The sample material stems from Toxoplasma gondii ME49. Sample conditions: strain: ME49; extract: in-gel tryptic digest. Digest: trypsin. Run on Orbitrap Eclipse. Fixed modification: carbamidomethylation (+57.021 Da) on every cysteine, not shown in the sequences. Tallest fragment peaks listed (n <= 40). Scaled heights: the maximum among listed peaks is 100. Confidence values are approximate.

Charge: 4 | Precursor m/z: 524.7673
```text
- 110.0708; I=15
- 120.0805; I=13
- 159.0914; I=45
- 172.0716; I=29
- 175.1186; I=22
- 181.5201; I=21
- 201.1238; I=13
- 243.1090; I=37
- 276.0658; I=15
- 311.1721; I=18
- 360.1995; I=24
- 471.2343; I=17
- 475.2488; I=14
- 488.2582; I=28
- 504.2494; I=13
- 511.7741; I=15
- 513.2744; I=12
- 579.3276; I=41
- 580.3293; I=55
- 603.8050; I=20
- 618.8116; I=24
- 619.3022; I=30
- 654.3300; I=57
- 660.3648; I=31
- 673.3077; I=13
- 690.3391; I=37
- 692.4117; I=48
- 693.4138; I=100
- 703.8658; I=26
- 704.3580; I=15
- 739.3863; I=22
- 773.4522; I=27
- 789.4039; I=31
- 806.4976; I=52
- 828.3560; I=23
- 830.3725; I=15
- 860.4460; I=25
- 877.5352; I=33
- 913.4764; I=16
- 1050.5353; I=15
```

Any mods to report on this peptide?
None.

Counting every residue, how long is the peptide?
Residues: 18.

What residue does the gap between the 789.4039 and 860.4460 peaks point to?
It works out to 71.0421, which fits alanine (A) (residue mass 71.0371).

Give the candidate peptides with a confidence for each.
TGEQIRVEHWAVAMQQGR, probability 99%

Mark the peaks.
110.0708 is immonium H | 159.0914 is immonium W | 175.1186 is y1 | 360.1995 is y3 | 471.2343 is y12^3 | 488.2582 is y4 | 618.8116 is b10^2 | 619.3022 is y5 | 654.3300 is b11^2 | 673.3077 is y6-17 | 690.3391 is y6 | 703.8658 is b12^2 | 739.3863 is b13^2 | 789.4039 is y7 | 860.4460 is y8 | 913.4764 is b8 | 1050.5353 is b9

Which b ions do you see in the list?
b8, b9, b10, b11, b12 and b13.

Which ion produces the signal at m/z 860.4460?
m/z: 860.4460 | Ion: y8 | Description: the last 8 residues (AVAMQQGR), charge 1+